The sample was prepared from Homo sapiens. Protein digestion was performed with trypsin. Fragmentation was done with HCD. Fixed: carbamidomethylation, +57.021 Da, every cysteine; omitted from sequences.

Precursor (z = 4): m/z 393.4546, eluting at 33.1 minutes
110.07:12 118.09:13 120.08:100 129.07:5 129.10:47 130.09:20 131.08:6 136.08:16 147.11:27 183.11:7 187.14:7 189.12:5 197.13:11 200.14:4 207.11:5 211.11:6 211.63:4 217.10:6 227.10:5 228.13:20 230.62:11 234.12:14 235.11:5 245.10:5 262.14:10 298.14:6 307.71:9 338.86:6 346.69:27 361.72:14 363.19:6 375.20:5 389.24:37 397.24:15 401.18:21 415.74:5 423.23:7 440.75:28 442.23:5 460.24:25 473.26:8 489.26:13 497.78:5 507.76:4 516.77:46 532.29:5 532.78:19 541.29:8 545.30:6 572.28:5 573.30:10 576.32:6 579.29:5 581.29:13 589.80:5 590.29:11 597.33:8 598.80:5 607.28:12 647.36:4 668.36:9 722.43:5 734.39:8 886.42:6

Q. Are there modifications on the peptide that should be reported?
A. No.

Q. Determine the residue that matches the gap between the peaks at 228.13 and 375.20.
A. The residue mass of phenylalanine (F) is 147.07, which matches the gap of 147.07.

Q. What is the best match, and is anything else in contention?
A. INFDSNSAYRQKK (confidence 0.99)

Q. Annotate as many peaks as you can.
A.
  120.08 Imm-F
  129.10 y_1-H2O
  130.09 y_1-NH3
  136.08 Imm-Y
  147.11 y_1
  200.14 a_2
  207.11 int AY-CO
  211.11 b_2-NH3
  228.13 b_2
  235.11 int AY
  361.72 y_5^2+
  375.20 b_3
  397.24 y_6^2+
  440.75 y_7^2+
  489.26 y_8-NH3^2+
  497.78 y_8^2+
  532.29 y_9-H2O^2+
  532.78 y_9-NH3^2+
  541.29 y_9^2+
  576.32 int YRQK
  589.80 y_10-H2O^2+
  590.29 y_10-NH3^2+
  598.80 y_10^2+
  722.43 y_5

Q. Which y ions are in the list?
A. y1, y5, y6, y7, y8, y9 and y10.

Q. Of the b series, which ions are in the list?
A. b2 and b3.

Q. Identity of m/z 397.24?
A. m/z 397.24 is labelled y_6^2+, which refers to the last 6 residues (AYRQKK), charge 2+.

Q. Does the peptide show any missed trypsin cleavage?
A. Yes, 2: after R10 and K12.